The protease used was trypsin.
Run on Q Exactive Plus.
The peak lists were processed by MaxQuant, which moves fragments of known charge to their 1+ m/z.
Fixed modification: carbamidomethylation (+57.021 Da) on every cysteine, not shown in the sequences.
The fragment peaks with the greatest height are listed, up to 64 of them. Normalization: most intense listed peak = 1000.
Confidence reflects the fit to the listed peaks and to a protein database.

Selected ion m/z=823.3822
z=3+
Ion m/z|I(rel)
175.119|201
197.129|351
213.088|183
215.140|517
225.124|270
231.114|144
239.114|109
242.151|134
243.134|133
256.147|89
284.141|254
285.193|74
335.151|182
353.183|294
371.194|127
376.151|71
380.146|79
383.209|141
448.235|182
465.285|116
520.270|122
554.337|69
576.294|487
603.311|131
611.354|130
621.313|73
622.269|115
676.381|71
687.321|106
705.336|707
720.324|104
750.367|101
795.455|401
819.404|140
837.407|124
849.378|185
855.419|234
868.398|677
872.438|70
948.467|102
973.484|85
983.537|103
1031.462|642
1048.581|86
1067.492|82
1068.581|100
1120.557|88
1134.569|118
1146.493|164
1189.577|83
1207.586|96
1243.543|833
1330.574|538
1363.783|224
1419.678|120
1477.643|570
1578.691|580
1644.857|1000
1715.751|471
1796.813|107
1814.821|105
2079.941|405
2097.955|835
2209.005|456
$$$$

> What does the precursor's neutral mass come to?
2467.125 Da [(m/z − 1.00728) × 3].

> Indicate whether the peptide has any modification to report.
Modifications to report: none.

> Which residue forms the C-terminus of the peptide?
Arginine (R)

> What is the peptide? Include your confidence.
ELQPWVHTFSPDYYEQLCR
Confidence: near certain
Alternative assignments: none

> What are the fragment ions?
- 175.119: y1
- 213.088: PD internal
- 215.140: a2
- 225.124: b2-H2O
- 239.114: HT internal
- 242.151: LQ internal
- 243.134: b2
- 256.147: PW-CO internal
- 284.141: PW internal
- 335.151: y2
- 353.183: b3-H2O
- 371.194: b3
- 376.151: PDY internal
- 383.209: PWV internal
- 448.235: y3
- 520.270: PWVH internal
- 576.294: y4
- 621.313: PWVHT internal
- 622.269: y9^2
- 687.321: y5-H2O
- 705.336: y5
- 849.378: y13-H2O^2
- 868.398: y6
- 872.438: b7-H2O
- 973.484: b8-H2O
- 1031.462: y7
- 1067.492: b17^2
- 1120.557: b9-H2O
- 1146.493: y8
- 1207.586: b10-H2O
- 1243.543: y9
- 1330.574: y10
- 1419.678: b12-H2O
- 1477.643: y11
- 1578.691: y12
- 1715.751: y13
- 1796.813: y14-H2O
- 1814.821: y14
- 2079.941: y16-H2O
- 2097.955: y16

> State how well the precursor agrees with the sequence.
The mass error is -0.8 ppm, as the calculated m/z is 823.3828.

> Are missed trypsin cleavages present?
None.